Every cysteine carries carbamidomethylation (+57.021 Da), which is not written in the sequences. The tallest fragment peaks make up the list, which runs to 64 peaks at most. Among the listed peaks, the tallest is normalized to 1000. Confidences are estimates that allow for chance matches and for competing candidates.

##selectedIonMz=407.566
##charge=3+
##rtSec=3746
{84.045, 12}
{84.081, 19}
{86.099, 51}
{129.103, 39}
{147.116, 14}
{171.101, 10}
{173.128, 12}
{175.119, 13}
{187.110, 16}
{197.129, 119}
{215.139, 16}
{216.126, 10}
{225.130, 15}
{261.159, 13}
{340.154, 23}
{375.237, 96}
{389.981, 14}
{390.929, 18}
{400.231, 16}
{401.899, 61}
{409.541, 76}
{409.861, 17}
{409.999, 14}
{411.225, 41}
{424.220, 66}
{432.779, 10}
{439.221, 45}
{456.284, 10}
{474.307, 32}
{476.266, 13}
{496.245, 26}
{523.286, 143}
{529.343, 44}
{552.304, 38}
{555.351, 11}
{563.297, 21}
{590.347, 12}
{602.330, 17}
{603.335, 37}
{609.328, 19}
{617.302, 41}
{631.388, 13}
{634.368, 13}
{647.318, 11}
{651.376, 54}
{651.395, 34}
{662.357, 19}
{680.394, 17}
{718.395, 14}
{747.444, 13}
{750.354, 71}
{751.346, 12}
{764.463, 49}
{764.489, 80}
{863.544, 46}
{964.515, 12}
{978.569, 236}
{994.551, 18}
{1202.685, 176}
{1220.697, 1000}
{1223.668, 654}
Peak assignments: 261.159 y_2, 424.220 y_3, 523.286 y_4, 651.376 y_5, 764.463 y_6, 863.544 y_7, 978.569 y_8, 129.103 y_1-H2O, 634.368 y_5-NH3, 747.444 y_6-NH3, 340.154 b_3-H2O, 439.221 b_4-H2O, 552.304 b_5-H2O, 680.394 b_6-H2O, 215.139 a_2, 401.899 p-NH3^3, 1220.697 p, 456.284 int DVLK, 84.045 Imm-E-H2O, 84.081 Imm-K-NH3, 86.099 Imm-L/I
Ranking:
1) ELDVLKVYNK - secure
Modifications: none
Theoretical neutral mass: 1219.6812 Da
Bond coverage: 7 of 9
Measured neutral mass: 1219.676 Da

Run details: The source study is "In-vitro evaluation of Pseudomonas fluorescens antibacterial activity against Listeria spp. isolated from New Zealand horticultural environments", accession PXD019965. Sampled organism(s): Pseudomonas fluorescens. Cultures grown 24 h in BHI broth, pelleted; whole-cell lysates urea-denatured, cysteines alkylated with iodoacetamide, trypsin digested; nanoLC-MS/MS on TripleTOF 6600 with information-dependent acquisition, ProteinPilot search against UniProt P. fluorescens. Sample conditions: material: cells; medium: BHI broth; time: 24 h growth; extract: whole-cell lysate, tryptic digest. The digestion used trypsin. Instrument | TripleTOF 6600.